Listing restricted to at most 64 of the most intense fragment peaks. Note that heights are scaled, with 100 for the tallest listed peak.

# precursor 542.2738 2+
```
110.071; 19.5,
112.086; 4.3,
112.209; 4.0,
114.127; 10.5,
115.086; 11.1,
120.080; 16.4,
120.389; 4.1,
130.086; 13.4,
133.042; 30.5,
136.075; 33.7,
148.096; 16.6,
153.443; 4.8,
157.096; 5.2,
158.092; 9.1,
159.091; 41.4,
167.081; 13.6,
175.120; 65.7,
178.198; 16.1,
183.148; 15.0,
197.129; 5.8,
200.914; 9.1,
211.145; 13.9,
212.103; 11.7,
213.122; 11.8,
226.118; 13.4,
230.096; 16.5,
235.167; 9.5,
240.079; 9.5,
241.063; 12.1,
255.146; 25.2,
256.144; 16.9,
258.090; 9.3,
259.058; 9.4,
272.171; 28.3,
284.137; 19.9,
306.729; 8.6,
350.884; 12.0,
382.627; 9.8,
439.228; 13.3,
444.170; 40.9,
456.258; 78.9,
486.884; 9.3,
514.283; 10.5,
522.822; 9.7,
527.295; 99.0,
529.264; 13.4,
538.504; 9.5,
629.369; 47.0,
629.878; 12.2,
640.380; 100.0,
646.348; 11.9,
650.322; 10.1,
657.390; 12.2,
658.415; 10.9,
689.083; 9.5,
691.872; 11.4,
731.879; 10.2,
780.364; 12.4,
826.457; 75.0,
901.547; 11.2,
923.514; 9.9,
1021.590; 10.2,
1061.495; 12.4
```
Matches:
#1 C[+57.0215]PWLAPSPR (near certain, 99%)
PTMs: carbamidomethylation on C1 | Calculated mass: 1082.5331 Da | Mass error: -0.1 ppm | Backbone bonds with an ion: 7 of 8 | Order not shown by the fragments: P6-S7
Annotation:
```
110.071; 19.5 [unknown],
112.086; 4.3 [immonium R-NH3],
112.209; 4.0 [unknown],
114.127; 10.5 [unknown],
115.086; 11.1 [unknown],
120.080; 16.4 [unknown],
120.389; 4.1 [unknown],
130.086; 13.4 [unknown],
133.042; 30.5 [a1],
136.075; 33.7 [unknown],
148.096; 16.6 [unknown],
153.443; 4.8 [unknown],
157.096; 5.2 [unknown],
158.092; 9.1 [y1-NH3],
159.091; 41.4 [immonium W],
167.081; 13.6 [unknown],
175.120; 65.7 [y1],
178.198; 16.1 [unknown],
183.148; 15.0 [unknown],
197.129; 5.8 [unknown],
200.914; 9.1 [unknown],
211.145; 13.9 [unknown],
212.103; 11.7 [unknown],
213.122; 11.8 [unknown],
226.118; 13.4 [unknown],
230.096; 16.5 [a2],
235.167; 9.5 [unknown],
240.079; 9.5 [b2-H2O],
241.063; 12.1 [unknown],
255.146; 25.2 [y2-NH3],
256.144; 16.9 [PW-CO internal],
258.090; 9.3 [b2],
259.058; 9.4 [unknown],
272.171; 28.3 [y2],
284.137; 19.9 [PW internal],
306.729; 8.6 [unknown],
350.884; 12.0 [unknown],
382.627; 9.8 [unknown],
439.228; 13.3 [y4-NH3],
444.170; 40.9 [b3],
456.258; 78.9 [y4],
486.884; 9.3 [unknown],
514.283; 10.5 [unknown],
522.822; 9.7 [unknown],
527.295; 99.0 [y5],
529.264; 13.4 [unknown],
538.504; 9.5 [unknown],
629.369; 47.0 [unknown],
629.878; 12.2 [unknown],
640.380; 100.0 [y6],
646.348; 11.9 [unknown],
650.322; 10.1 [unknown],
657.390; 12.2 [unknown],
658.415; 10.9 [unknown],
689.083; 9.5 [unknown],
691.872; 11.4 [unknown],
731.879; 10.2 [unknown],
780.364; 12.4 [unknown],
826.457; 75.0 [y7],
901.547; 11.2 [unknown],
923.514; 9.9 [y8],
1021.590; 10.2 [unknown],
1061.495; 12.4 [unknown]
```

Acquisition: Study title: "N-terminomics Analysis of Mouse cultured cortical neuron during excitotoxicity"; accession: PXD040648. The biological material was derived from Mus musculus. Sample details: strain: C57BL/6; material: primary cortical neurons (embryonic, 7 days in vitro); medium: neurobasal medium with B27; extract: N-terminal peptide enrichment (TAILS); fraction: fraction 1. Proteolysis: trypsin. MS instrument: LTQ Orbitrap | fragmentation: HCD.